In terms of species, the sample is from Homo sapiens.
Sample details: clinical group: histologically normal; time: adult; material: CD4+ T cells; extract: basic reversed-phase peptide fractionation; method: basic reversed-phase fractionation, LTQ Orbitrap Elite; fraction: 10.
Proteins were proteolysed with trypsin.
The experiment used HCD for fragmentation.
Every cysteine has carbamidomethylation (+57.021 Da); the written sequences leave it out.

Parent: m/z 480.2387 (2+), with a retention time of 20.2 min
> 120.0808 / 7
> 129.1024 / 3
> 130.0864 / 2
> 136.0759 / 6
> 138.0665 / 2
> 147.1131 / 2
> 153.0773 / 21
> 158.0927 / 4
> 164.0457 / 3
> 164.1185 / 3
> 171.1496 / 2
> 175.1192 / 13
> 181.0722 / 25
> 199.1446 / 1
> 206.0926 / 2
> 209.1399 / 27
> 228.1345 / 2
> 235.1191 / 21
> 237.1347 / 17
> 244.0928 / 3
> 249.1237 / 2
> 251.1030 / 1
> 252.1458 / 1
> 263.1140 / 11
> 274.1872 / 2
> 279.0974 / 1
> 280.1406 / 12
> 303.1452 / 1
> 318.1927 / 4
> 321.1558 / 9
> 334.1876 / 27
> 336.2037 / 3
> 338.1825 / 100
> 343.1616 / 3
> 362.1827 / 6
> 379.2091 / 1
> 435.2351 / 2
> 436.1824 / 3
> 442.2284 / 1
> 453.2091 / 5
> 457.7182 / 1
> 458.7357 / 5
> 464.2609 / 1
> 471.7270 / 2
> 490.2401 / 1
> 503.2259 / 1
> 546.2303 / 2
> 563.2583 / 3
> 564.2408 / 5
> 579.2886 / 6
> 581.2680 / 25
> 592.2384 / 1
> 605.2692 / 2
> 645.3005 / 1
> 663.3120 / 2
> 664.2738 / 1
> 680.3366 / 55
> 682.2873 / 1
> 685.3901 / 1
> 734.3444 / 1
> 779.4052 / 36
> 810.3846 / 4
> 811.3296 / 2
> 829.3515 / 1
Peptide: (+43.01)-HVVQDYR - 99%
Monoisotopic mass: 958.4621 Da
Mass error: +0.8 ppm
Bonds covered: 6 of 6
Source protein: Beta/gamma crystallin domain-containing protein 1 (CRYBG1, Q9Y4K1)
Location: 1523-1529
Protein's organism: Homo sapiens
Explained peaks: y(1)+ at 175.1192 | y(2)+ at 338.1825 | y(3)+ at 453.2091 | y(4)+ at 581.2680 | y(5)+ at 680.3366 | y(6)+ at 779.4052 | b(1)+ at 181.0722 | b(2)+ at 280.1406 | b(3)+ at 379.2091 | y(1)-NH3+ at 158.0927 | y(2)-NH3+ at 321.1558 | y(3)-NH3+ at 436.1824 | y(4)-H2O+ at 563.2583 | y(4)-NH3+ at 564.2408 | y(5)-NH3+ at 663.3120 | b(4)-NH3+ at 490.2401 | b(5)-NH3+ at 605.2692 | a(1)+ at 153.0773 | a(2)+ at 252.1458 | precursor-NH3++ at 471.7270 | int VV-CO at 171.1496 | int VV at 199.1446 | int VQ at 228.1345 | int QD at 244.0928 | int DY-CO at 251.1030 | int DY at 279.0974 | int VQD at 343.1616 | int VVQD at 442.2284 | Imm-Y at 136.0759